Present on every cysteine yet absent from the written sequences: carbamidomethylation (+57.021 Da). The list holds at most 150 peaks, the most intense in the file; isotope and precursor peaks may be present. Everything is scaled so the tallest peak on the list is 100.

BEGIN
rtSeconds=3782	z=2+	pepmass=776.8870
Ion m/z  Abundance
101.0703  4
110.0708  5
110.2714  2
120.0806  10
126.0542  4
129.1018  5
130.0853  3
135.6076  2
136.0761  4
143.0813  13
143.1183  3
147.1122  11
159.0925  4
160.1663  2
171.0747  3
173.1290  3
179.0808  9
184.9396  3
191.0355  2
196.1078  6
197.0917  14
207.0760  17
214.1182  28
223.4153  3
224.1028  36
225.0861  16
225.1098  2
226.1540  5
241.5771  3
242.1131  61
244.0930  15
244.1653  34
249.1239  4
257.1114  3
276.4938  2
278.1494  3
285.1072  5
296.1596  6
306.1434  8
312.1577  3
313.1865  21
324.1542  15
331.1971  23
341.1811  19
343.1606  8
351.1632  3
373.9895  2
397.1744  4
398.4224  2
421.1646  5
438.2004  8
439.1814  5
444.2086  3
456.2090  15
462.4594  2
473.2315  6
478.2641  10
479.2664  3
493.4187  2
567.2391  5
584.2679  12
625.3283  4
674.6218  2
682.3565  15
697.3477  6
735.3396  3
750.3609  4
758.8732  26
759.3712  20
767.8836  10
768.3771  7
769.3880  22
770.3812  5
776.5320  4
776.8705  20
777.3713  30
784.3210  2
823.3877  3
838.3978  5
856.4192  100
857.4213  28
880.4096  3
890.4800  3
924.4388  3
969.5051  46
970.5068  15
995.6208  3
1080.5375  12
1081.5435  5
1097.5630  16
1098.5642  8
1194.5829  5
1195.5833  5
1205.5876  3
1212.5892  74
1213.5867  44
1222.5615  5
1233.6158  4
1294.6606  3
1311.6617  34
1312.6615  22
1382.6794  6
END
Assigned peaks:
y1	147.1122
y2	244.1653
y3	331.1971
y4	478.2641
y5	625.3283
y6	682.3565
y7	769.3880
y8	856.4192
y9	969.5051
y10	1097.5630
y11	1212.5892
y12	1311.6617
y13	1382.6794
b1	171.0747
b2	242.1131
b3	341.1811
b4	456.2090
b5	584.2679
b6	697.3477
b11	1222.5615
y1-H2O	129.1018
y1-NH3	130.0853
y2-H2O	226.1540
y8-H2O	838.3978
y10-NH3	1080.5375
y11-H2O	1194.5829
b2-H2O	224.1028
b2-NH3	225.0861
b3-NH3	324.1542
b4-H2O	438.2004
b4-NH3	439.1814
b5-NH3	567.2391
a1	143.0813
a2	214.1182
a3	313.1865
precursor-H2O^2	767.8836
internal DQ	244.0930
internal VDQ	343.1606
internal DQIS	444.2086
imm(Q)	101.0703
imm(F)	120.0806
y4 13C	479.2664
y8 13C	857.4213
y9 13C	970.5068
y10-NH3 13C	1081.5435
y10 13C	1098.5642
y11-H2O 13C	1195.5833
y11 13C	1213.5867
y12 13C	1312.6615
Leading candidate: [Acetyl]-QAVDQISSGFFSPK - 0.99
Modified residues: acetylation on the N-terminus
Elemental formula: C70H105N17O23
From protein: Glycogen phosphorylase, brain form (PYGB, P11216)
Protein positions: 741-754
Stretches of unproven order: none

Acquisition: The biological material was derived from Homo sapiens. Protein cleavage by trypsin. The technique used to fragment the peptides was HCD.